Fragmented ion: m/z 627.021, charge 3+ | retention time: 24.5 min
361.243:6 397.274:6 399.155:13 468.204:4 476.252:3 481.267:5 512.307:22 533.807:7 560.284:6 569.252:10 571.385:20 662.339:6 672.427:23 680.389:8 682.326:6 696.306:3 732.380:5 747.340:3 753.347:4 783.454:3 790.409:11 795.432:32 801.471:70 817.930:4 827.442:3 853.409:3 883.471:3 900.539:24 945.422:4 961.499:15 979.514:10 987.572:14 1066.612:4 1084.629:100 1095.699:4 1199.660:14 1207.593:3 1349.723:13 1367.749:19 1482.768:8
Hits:
1. ILAVDPADPSVETPITIK (firm)
PTMs: none
Backbone bonds with an ion: 11 of 17
From protein: Glycoside hydrolase family 5 domain-containing protein (P43SY_007105, A0AAD5L964)
Position in protein: 42-59
Neutral mass: 1878.041 Da
Order not shown by the fragments: L2-V4, P6-A7, P14-I15, T16-K18
Peak labels: y3 = 361.243; b4 = 397.274; b5 = 512.307; y10-H2O++ = 533.807; y5 = 571.385; y6 = 672.427; b7 = 680.389; y7-H2O = 783.454; b8 = 795.432; y7 = 801.471; y16-H2O++ = 817.930; y17++ = 883.471; y8 = 900.539; b10-H2O = 961.499; b10 = 979.514; y9 = 987.572; y10-H2O = 1066.612; y10 = 1084.629; y11 = 1199.660; y13-H2O = 1349.723; y13 = 1367.749; y14 = 1482.768

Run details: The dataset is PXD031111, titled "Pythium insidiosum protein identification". The sample comes from Pythium sp. PV So7. Experimental condition: strain: Pi-S; material: cell-free culture filtrate; medium: Sabouraud dextrose broth; time: 7 days; treatment: 25 °C (ambient temperature). The protease used was trypsin. Data were collected on Bruker Daltonics micrOTOF series.